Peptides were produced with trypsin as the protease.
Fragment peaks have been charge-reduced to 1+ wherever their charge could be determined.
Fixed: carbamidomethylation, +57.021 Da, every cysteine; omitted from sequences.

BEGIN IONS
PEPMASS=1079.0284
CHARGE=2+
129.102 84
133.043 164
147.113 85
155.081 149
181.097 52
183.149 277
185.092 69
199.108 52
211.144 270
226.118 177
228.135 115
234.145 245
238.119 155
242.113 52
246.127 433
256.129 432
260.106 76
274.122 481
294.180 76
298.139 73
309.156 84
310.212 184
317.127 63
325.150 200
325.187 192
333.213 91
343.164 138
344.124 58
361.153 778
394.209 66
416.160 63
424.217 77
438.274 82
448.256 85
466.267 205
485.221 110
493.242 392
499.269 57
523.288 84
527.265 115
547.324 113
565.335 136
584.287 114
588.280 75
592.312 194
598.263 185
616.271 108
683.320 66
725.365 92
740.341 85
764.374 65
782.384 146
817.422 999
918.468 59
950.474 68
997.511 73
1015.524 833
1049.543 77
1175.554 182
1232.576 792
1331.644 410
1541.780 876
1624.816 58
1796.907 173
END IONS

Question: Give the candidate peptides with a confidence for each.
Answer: CLSPGTPIVGCPTPQVCVSK 0.99

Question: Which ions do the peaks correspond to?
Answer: y1 +K at 147.11, y2 +S at 234.15, y3 +V at 333.21, y4 +C at 493.24, y5 +V at 592.31, y7 +PQ at 817.42, y8 +T at 918.47, y9 +P at 1015.52, y10 +C at 1175.55, y10 2+ at 588.28, y11 +G at 1232.58, y12 +V at 1331.64, y14 +PI at 1541.78, y17 +PGT at 1796.91, b2 +CL at 274.12, b3 +S at 361.15, b6 +PGT at 616.27, y1-H2O at 129.10, y9-H2O at 997.51, y15-H2O at 1624.82, b6-H2O at 598.26, a1 at 133.04, a2 at 246.13, internal PG at 155.08, internal TP-H2O at 181.10, internal PI-CO at 183.15, internal SP at 185.09, internal TP at 199.11, internal PI at 211.14, internal PQ at 226.12, internal QV at 228.14, internal PGT-H2O at 238.12, internal SPG at 242.11, internal PGT at 256.13, internal VC at 260.11, internal PIV at 310.21, internal VGC at 317.13, internal PQV at 325.19, internal GCPT at 416.16, internal PTPQ at 424.22, internal PGTPI at 466.27, internal PQVC at 485.22, internal PTPQV at 523.29, internal PIVGC at 527.27, internal PGTPIV at 565.34, internal PQVCV at 584.29, internal PTPQVC at 683.32

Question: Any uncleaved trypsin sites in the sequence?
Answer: No, none.

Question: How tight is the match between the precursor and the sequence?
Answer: The theoretical value, m/z 1079.0287, yields a relative error of -0.3 ppm.